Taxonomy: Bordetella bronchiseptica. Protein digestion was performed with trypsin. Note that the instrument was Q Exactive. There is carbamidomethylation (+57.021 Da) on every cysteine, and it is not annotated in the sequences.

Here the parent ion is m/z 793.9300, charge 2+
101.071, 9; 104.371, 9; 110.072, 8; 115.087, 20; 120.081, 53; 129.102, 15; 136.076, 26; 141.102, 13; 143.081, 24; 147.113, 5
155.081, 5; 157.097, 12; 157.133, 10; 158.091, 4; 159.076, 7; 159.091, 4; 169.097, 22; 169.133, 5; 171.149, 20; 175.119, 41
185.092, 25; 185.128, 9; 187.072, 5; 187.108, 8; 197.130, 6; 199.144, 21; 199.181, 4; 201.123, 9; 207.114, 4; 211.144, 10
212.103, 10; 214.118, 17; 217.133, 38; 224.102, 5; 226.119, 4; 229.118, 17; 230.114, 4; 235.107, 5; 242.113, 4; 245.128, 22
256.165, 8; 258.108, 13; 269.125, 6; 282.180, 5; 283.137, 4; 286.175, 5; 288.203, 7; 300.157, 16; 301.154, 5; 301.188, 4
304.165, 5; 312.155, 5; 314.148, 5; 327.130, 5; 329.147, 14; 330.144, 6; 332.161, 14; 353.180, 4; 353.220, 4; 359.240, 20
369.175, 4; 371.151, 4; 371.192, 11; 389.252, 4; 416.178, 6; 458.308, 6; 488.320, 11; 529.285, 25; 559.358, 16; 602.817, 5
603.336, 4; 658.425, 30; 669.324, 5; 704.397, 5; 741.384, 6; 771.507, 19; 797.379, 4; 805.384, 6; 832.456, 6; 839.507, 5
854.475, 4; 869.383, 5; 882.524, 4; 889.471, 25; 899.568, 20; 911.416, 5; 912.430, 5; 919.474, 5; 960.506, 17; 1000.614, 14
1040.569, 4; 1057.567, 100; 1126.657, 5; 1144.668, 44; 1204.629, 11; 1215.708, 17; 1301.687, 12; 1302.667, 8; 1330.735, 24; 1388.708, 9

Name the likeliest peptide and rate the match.
VVSPFPAGGATDVLTR
Est. probability: 98%
Next best: none found

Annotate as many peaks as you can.
- 120.08: imm F
- 158.09: y1-NH3
- 171.15: a2
- 175.12: y1
- 199.14: b2
- 212.10: int GAT-H2O
- 226.12: int PAG
- 230.11: int GAT
- 283.14: int PAGG
- 286.18: b3
- 314.15: int SPF-H2O
- 332.16: int SPF
- 389.25: y3
- 488.32: y4
- 529.29: y11++
- 602.82: y12++
- 603.34: y5
- 704.40: y6
- 832.46: y8
- 889.47: y9
- 960.51: y10
- 1057.57: y11
- 1204.63: y12
- 1301.69: y13
- 1388.71: y14
Probable co-eluting peptide: AALDASGTQIVTVAIR (2+, m/z 793.45): b2 143.08, b3 256.17, y2 288.20, y3 359.24, b4 371.19, y4 458.31, y5 559.36, y6 658.43, y7 771.51, y8 899.57, y9 1000.61, y11 1144.67, y12 1215.71, y13 1330.74